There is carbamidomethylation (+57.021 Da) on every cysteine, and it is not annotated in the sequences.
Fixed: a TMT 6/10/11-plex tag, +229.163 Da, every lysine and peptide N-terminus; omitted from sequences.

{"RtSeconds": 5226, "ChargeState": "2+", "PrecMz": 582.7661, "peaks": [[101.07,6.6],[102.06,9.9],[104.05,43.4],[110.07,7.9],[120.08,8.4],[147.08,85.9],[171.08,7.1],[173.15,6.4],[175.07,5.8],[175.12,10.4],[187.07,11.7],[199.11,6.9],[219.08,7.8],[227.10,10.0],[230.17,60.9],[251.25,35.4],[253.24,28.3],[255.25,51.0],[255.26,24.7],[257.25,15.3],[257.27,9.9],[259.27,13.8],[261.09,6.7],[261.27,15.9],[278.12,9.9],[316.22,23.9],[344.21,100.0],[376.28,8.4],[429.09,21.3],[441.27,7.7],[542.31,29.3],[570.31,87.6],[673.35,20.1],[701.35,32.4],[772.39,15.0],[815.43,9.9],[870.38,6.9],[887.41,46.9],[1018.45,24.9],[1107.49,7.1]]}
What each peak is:
101.07  Imm-Q
102.06  Imm-E
104.05  Imm-M
147.08  y1+
187.07  internal AD
199.11  internal PE-CO
227.10  internal PE
230.17  cleaved tag
261.09  y2-NH3+
278.12  y2+
316.22  a1+
344.21  b1+
441.27  b2+
542.31  a3+
570.31  b3+
673.35  a4+
701.35  b4+
772.39  b5+
870.38  b6-NH3+
887.41  b6+
1018.45  b7+
Assignment: NPEMADMQ
Reliability: almost certain
Mods: only the fixed ones
Molecular formula: C44[13C]4H78N11[15N]O17S2
Calculated mass: 1163.5154 Da
Precursor mass error: +1.9 ppm
Cleavages seen: 7 of 7
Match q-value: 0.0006
Protein match: Tetratricopeptide repeat protein 36 (A0A3Q2FQW4)
Location: 180-187
Protein's organism: Cyprinodon variegatus
Neutral mass: 1163.518 Da
Residues whose order the peaks leave open: none

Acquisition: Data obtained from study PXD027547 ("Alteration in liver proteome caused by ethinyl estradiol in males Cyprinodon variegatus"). Taxon: Cyprinodon variegatus. Conditions of this sample: run type: fraction series; material: liver; sex: male; TMT mix: 5 ethinyl estradiol 100 ng/L pools and 5 solvent control (DMSO) pools; time: 7 days exposure. Peptides were produced with trypsin as the protease. The instrument was LTQ Orbitrap Elite.